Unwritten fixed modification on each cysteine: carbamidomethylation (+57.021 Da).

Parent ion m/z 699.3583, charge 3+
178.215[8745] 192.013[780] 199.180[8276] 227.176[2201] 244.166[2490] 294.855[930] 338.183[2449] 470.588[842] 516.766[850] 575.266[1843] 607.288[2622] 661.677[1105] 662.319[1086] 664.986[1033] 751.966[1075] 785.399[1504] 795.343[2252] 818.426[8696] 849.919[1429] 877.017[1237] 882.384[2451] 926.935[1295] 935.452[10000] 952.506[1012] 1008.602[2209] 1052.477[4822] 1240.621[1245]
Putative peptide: LIGNESK(gg)GEHVPGFCLPK (0.90)
Mods: a diglycine remnant of ubiquitin on K7; Formula: C92H146N26O28S; Monoisotopic mass: 2095.0521 Da; Precursor mass error: +0.5 ppm; Matched intensity: 52%; Bond coverage: 6 of 17; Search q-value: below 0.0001; Neutral mass: 2095.053 Da
Matched peaks: 199.180 a2+ | 227.176 b2+ | 244.166 y2+ | 575.266 internal-PGFCL | 785.399 y13++ | 818.426 y7+ | 849.919 y14++ | 926.935 y16-NH3++ | 935.452 y16++ | 1240.621 y11+

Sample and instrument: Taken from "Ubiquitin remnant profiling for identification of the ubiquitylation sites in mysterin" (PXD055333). Organism: Homo sapiens. Sample conditions: strain: HEK293T; material: cells; genotype: mysterin RING finger mutant (H4014N) overexpression; extract: K-ε-GG ubiquitin remnant peptide enrichment. Proteins were cut into peptides with trypsin. Mass spectrometer: Orbitrap Fusion Lumos. Fragmentation method: HCD.